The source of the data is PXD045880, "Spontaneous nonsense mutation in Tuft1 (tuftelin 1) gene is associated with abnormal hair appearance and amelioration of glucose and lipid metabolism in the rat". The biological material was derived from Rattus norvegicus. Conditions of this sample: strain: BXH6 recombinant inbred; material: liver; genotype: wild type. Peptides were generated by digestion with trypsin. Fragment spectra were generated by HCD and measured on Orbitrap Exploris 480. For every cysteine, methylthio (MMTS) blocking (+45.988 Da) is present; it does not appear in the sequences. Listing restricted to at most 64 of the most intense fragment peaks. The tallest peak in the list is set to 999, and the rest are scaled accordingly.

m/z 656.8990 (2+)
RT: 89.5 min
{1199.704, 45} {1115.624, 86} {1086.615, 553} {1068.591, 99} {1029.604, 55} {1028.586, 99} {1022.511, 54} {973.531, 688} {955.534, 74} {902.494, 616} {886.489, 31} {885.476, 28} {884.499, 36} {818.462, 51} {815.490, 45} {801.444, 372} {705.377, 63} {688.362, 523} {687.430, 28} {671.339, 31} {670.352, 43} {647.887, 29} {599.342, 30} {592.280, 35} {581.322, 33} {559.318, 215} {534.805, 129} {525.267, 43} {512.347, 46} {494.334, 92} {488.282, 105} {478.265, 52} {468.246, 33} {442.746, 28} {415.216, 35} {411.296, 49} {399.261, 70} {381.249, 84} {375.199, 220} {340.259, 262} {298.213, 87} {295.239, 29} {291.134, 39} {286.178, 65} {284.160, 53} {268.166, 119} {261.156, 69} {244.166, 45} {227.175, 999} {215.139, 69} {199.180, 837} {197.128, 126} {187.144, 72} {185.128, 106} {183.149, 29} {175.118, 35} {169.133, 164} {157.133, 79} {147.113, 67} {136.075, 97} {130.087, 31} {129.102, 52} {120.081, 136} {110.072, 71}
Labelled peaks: 129.10 (y1-H2O); 130.09 (y1-NH3); 147.11 (y1); 157.13 (int(LA-CO)); 185.13 (int(LA)); 187.14 (int(TI-CO)); 197.13 (int(TI-H2O)); 199.18 (a2); 215.14 (int(TI)); 227.18 (b2); 261.16 (y3); 268.17 (int(LAT-H2O)); 286.18 (int(LAT)); 298.21 (int(LLA)); 340.26 (b3); 375.20 (y4); 399.26 (int(LLAT)); 411.30 (b4); 415.22 (int(ATIE)); 442.75 (y9-H2O 2+); 478.27 (y10-H2O 2+); 488.28 (y5); 494.33 (b5-H2O); 512.35 (b5); 534.81 (y11-H2O 2+); 559.32 (y6); 647.89 (parent-H2O 2+); 670.35 (y7-H2O); 671.34 (y7-NH3); 688.36 (y7); 801.44 (y8); 902.49 (y9); 973.53 (y10); 1086.62 (y11); 1199.70 (y12)
Match: LLLATIEAINGGK (confident)
Molecular formula: C59H105N15O18; Monoisotopic mass: 1311.7762 Da; Precursor mass error: +5.5 ppm; Cleavages seen: 11 of 12; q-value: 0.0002; Protein match: Aldehyde dehydrogenase 1A1 (Aldh1a1, P51647); Taxon: Rattus norvegicus